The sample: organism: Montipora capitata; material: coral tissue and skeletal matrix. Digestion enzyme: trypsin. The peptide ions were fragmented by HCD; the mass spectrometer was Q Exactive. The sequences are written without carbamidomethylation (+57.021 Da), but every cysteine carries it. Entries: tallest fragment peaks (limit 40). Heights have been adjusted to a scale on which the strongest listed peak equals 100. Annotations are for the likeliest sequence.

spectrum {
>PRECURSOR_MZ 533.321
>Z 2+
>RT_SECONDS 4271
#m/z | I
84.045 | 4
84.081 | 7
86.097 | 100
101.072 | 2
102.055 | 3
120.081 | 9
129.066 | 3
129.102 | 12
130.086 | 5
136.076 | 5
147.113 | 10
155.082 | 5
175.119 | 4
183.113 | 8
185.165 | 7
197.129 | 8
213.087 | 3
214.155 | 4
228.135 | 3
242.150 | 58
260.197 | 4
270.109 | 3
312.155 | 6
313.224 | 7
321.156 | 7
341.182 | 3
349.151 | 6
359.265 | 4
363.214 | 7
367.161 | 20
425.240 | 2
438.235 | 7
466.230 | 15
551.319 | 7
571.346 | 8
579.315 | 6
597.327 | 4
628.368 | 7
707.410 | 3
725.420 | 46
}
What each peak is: y1 (147.11); y2 (260.20); y3 (359.27); y5 (571.35); y6 (628.37); y7 (725.42); y7^2+ (363.21); b2 (129.07); b3 (242.15); y1-18 (129.10); y1-17 (130.09); y7-18 (707.41); a2 (101.07); a3 (214.16); PG internal (155.08); VP internal (197.13); PD internal (213.09); GPD internal (270.11); PDV internal (312.16); PGPD internal (367.16); PDVL internal (425.24); PGPDV internal (466.23); PGPDVL internal (579.32); imm K-17 (84.08); imm L/I (86.10)
Assignment: AGLVPGPDVLK
Est. probability: 99%
Next best: none close
Mods: none
Elemental formula: C49H84N12O14
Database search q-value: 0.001
Residues the ladder does not order: A1-G2, P7-D8